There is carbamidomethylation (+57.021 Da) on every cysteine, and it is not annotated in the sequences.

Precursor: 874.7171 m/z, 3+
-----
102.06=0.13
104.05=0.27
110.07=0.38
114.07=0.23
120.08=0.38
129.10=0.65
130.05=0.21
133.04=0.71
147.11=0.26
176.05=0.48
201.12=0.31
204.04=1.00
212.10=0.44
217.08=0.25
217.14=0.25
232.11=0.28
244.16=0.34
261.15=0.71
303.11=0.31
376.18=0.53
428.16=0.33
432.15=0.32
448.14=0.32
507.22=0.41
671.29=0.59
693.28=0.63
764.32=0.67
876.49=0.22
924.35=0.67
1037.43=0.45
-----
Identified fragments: 147.11 (y_1) | 261.15 (y_3) | 376.18 (y_4) | 507.22 (y_5) | 693.28 (y_7) | 764.32 (y_8) | 924.35 (y_9) | 1037.43 (y_10) | 204.04 (b_1) | 303.11 (b_2) | 432.15 (b_3) | 671.29 (b_11^2) | 129.10 (y_1-18) | 176.05 (a_1) | 201.12 (internal VT) | 217.08 (internal TD) | 102.06 (Imm-E) | 104.05 (Imm-M) | 110.07 (Imm-H) | 133.04 (Imm-C(cam))
Match: [Carbamyl]-CVEAHKEEVTDLMLCAGEMDGGK
Assignment confidence: 90%
Chemical formula: C105H172N30O40S4
Calculated monoisotopic mass: 2621.1230 Da
Mass error: +2.5 ppm
Intensity explained: 77%

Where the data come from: The sample was obtained from Rattus norvegicus. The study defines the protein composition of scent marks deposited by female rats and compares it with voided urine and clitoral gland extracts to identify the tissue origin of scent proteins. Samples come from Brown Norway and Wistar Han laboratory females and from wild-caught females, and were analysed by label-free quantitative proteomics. Sample conditions: method: nanoLC-MS/MS, data-dependent acquisition, label-free. Enzyme used for proteolysis: trypsin.